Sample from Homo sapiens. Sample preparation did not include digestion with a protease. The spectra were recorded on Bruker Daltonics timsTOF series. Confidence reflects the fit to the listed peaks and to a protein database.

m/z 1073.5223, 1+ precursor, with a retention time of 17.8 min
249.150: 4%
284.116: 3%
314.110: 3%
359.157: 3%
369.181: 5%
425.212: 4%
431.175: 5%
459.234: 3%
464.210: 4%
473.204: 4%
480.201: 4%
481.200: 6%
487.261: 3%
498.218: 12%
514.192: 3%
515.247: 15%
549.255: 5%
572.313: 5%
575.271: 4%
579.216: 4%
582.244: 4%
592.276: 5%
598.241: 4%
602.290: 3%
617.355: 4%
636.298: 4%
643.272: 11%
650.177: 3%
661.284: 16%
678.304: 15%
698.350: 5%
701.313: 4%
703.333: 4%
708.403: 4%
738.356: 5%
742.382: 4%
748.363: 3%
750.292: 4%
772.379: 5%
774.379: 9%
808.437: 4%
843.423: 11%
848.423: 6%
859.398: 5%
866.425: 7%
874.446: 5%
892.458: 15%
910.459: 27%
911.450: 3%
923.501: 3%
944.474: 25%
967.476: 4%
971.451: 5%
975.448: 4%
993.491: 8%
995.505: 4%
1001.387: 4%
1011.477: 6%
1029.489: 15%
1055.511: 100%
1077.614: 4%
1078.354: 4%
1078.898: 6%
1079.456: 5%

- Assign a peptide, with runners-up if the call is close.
  ETAGRYITY [secure, 99%]

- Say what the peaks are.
  y6	772.379
y7	843.423
y8	944.474
b4	359.157
b5	515.247
b6	678.304
b8	892.458
y5-NH3	698.350
b5-NH3	498.218
b6-NH3	661.284
b7-NH3	774.379
b8-H2O	874.446
a5	487.261
precursor-H2O	1055.511

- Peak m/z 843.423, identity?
  What appears at m/z 843.423 is y7, namely the last 7 residues (AGRYITY), charge 1+.

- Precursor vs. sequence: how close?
  The theoretical value, m/z 1073.5262, yields a relative error of -3.6 ppm.

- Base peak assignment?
  The peak at m/z 1055.511 is assigned to precursor-H2O, which represents the whole peptide after loss of water.